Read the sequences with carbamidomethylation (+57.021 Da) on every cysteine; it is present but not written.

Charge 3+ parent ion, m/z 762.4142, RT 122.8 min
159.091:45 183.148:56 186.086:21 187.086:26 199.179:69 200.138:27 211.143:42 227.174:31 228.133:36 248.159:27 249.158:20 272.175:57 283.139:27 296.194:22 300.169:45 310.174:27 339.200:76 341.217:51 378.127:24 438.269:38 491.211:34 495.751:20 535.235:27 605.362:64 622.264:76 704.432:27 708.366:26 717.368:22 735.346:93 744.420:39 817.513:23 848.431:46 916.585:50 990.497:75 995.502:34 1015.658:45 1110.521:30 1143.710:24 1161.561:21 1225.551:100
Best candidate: IINISSVVGQIGNPGQANYAAAK
Posterior probability: 60%
Fragment ions:
199.18	a2
200.14	y2-H2O
227.17	b2
341.22	b3
495.75	y10(2+)
708.37	y7
990.50	y10
1161.56	y12

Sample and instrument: Peptides were produced with trypsin as the protease. The instrument in this experiment was Q Exactive.